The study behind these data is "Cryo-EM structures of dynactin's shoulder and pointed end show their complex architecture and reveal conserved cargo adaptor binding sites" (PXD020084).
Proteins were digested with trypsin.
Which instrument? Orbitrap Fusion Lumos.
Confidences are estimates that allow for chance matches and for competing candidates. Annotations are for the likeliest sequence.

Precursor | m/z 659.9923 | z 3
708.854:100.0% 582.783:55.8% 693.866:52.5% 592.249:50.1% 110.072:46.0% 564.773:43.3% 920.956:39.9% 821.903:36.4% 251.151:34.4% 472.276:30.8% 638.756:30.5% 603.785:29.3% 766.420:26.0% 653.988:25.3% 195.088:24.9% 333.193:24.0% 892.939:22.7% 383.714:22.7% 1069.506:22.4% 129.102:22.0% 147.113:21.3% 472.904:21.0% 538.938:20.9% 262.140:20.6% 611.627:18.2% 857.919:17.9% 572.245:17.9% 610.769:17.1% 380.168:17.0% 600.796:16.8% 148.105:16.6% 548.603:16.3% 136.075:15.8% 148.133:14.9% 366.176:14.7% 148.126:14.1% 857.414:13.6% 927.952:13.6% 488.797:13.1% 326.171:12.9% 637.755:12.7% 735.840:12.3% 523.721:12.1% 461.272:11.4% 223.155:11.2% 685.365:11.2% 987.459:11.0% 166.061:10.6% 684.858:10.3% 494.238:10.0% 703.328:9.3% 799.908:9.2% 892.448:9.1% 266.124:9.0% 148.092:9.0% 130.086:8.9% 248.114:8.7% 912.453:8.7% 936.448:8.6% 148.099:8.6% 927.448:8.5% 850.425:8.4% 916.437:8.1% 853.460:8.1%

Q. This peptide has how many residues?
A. 18 amino acid residues.

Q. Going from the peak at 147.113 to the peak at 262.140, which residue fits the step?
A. The difference is 115.027, which corresponds to aspartate (D), residue mass 115.027.

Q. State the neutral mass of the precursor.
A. 1976.955 Da, which is the difference m/z − 1.00728 multiplied by 3.

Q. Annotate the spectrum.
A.
y1	147.113
y2	262.140
y4	472.276
y12 2+	693.866
y14 2+	799.908
y16 2+	892.448
y17 2+	920.956
b2	195.088
b3	266.124
b4	380.168
b6	592.249
b11 2+	610.769
b13 2+	703.328
b17 2+	916.437
y1-H2O	129.102
y1-NH3	130.086
y12-H2O 2+	684.858
b3-H2O	248.114
prec-H2O 3+	653.988
int PDL	326.171
immonium H	110.072
y12-H2O 2+ isotope	685.365

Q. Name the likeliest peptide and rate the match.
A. HGANPDLRDEDGKTPLDK 99%

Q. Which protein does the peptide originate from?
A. E3 ubiquitin-protein ligase HECTD1 (HECTD1, Q9ULT8), residues 449 to 466.

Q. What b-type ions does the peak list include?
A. b2, b3, b4, b6, b11, b13 and b17.

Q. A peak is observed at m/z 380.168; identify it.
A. m/z 380.168 corresponds to b4, i.e. the first 4 residues (HGAN), charge 1+.